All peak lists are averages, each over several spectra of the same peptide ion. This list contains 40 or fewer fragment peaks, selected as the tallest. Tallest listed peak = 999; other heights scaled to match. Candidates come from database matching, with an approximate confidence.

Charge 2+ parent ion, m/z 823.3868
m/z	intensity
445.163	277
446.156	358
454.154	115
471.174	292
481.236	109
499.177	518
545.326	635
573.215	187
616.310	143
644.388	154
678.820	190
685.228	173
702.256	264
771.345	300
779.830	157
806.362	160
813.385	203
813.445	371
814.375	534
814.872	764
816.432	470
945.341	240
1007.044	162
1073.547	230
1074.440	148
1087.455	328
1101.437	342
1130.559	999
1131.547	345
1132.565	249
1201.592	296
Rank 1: TGGNDAGEQDGVGVLEK
Assignment confidence: 0.99
Modified residues: none
Assignments: 1130.56: y11, 814.87: prec-NH3^2+, 545.33: y5, 814.38: prec-H2O^2+, 499.18: b6-NH3, 816.43: y8, 1131.55: y11 isotope, 1101.44: b12, 1201.59: y12, 445.16: b5, 702.26: b8, 1132.57: y11 2nd isotope, 945.34: b10, 1073.55: y10, 573.22: b7, 685.23: b8-NH3, 644.39: y6

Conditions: The sample is from Zea mays. Which fragmentation method? CID.